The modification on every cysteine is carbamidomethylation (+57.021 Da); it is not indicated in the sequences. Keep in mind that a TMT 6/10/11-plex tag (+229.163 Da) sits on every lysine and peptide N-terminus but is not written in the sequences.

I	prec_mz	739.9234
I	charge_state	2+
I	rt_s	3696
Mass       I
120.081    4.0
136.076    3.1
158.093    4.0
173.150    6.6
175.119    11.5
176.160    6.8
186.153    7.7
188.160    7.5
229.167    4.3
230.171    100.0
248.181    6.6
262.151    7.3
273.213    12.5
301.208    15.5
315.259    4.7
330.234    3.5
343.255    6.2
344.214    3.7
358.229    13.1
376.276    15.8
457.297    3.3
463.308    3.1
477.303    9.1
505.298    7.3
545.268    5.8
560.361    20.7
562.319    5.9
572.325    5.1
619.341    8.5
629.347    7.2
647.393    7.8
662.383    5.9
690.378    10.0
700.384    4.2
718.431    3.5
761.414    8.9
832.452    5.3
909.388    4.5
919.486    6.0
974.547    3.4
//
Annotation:
- cleaved tag, 230.17
- y3, 560.36
- y1, 376.28
- b1, 301.21
- b2, 358.23
- a1, 273.21
- b6, 690.38
- a3, 477.30
- b7, 761.41
- b5, 619.34
- y4, 647.39
- b3, 505.30
- b9, 919.49
- a6, 662.38
- b4, 562.32
- b8, 832.45
- Imm-F, 120.08
- a2, 330.23
- y5, 718.43
- y9, 974.55
- y2, 463.31
Proposed sequence: AGFGGAAASPSK, 0.99
Molecular formula: C60[13C]8H109N15[15N]2O19 | Precursor mass error: +1.9 ppm | Matched intensity: 71% | Bond coverage: 11 of 11 | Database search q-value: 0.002 | Protein's organism: Emiliania huxleyi

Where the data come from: The material is from Emiliania huxleyi. Proteolysis was carried out with trypsin. The mass spectrometer used was Q Exactive HF, with HCD as the fragmentation method.